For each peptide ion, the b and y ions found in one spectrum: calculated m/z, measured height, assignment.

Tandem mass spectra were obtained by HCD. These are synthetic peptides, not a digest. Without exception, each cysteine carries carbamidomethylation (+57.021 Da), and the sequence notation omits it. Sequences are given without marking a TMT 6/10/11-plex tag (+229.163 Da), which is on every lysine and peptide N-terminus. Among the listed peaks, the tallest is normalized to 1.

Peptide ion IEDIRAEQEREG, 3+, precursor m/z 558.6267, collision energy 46
ion at 205.082, 0.02 (y2)
ion at 343.254, 0.20 (b1)
ion at 361.183, 0.15 (y3)
ion at 428.758, 0.04 (b5 2+)
ion at 472.297, 0.31 (b2)
ion at 487.736, 0.05 (y8 2+)
ion at 490.226, 0.07 (y4)
ion at 528.798, 0.08 (b7 2+)
ion at 544.278, 0.48 (y9 2+)
ion at 587.324, 1.00 (b3)
ion at 592.827, 0.03 (b8 2+)
ion at 601.792, 0.02 (y10 2+)
ion at 618.284, 0.16 (y5)
ion at 657.349, 0.03 (b9 2+)
ion at 700.408, 0.08 (b4)
ion at 747.327, 0.12 (y6)
ion at 818.364, 0.38 (y7)

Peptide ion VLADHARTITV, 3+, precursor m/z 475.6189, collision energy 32
ion at 110.071, 0.50 (H immonium)
ion at 118.086, 0.32 (y1)
ion at 219.134, 0.38 (y2)
ion at 329.239, 0.18 (b1)
ion at 383.226, 0.24 (b5 2+)
ion at 399.235, 0.24 (y7 2+)
ion at 418.745, 0.05 (b6 2+)
ion at 442.323, 0.22 (b2)
ion at 456.749, 0.02 (y8 2+)
ion at 496.796, 0.17 (b7 2+)
ion at 513.360, 0.18 (b3)
ion at 547.319, 0.57 (b8 2+)
ion at 548.809, 0.02 (y10 2+)
ion at 589.367, 0.18 (y5)
ion at 603.861, 0.78 (b9 2+)
ion at 628.387, 1.00 (b4)
ion at 654.385, 0.43 (b10 2+)
ion at 660.404, 0.51 (y6)
ion at 765.446, 0.02 (b5)
ion at 797.463, 0.08 (y7)
ion at 912.490, 0.04 (y8)

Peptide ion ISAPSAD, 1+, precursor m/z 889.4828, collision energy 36
ion at 205.082, 0.01 (y2)
ion at 292.114, 0.02 (y3)
ion at 343.254, 0.50 (b1)
ion at 389.167, 0.24 (y4)
ion at 430.286, 0.54 (b2)
ion at 460.204, 0.04 (y5)
ion at 501.323, 1.00 (b3)
ion at 598.376, 0.06 (b4)
ion at 685.408, 0.20 (b5)
ion at 756.445, 0.26 (b6)

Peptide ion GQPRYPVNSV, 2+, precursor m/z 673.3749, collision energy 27
ion at 205.118, 0.31 (y2)
ion at 287.192, 0.26 (b1)
ion at 319.161, 0.30 (y3)
ion at 415.250, 0.77 (b2)
ion at 416.237, 0.36 (b5 2+)
ion at 464.764, 0.09 (b6 2+)
ion at 514.298, 0.35 (b7 2+)
ion at 515.282, 0.42 (y5)
ion at 571.319, 0.93 (b8 2+)
ion at 614.835, 1.00 (b9 2+)
ion at 668.404, 0.22 (b4)
ion at 831.467, 0.16 (b5)
ion at 931.500, 0.44 (y8)
ion at 1027.589, 0.15 (b7)
ion at 1141.632, 0.08 (b8)

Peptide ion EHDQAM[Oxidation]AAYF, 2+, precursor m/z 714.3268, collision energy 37
ion at 166.086, 0.03 (y1)
ion at 329.150, 0.05 (y2)
ion at 359.213, 0.04 (b1)
ion at 405.701, 1.00 (b5 2+)
ion at 479.219, 1.00 (b6 2+)
ion at 496.272, 0.07 (b2)
ion at 514.737, 0.24 (b7 2+)
ion at 550.256, 0.02 (b8 2+)
ion at 611.299, 0.27 (b3)
ion at 739.357, 0.17 (b4)
ion at 810.394, 0.18 (b5)
ion at 957.430, 0.04 (b6)
ion at 1028.467, 0.03 (b7)
ion at 1099.504, 0.02 (b8)

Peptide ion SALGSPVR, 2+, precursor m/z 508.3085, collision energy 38
ion at 175.119, 1.00 (y1)
ion at 314.692, 0.02 (y6 2+)
ion at 317.202, 0.20 (b1)
ion at 371.240, 0.09 (y3)
ion at 388.239, 0.20 (b2)
ion at 458.272, 0.04 (y4)
ion at 501.323, 0.20 (b3)
ion at 515.294, 0.16 (y5)
ion at 558.345, 0.24 (b4)
ion at 628.378, 0.16 (y6)
ion at 645.377, 0.75 (b5)
ion at 699.415, 0.16 (y7)
ion at 742.430, 0.03 (b6)
ion at 841.498, 0.19 (b7)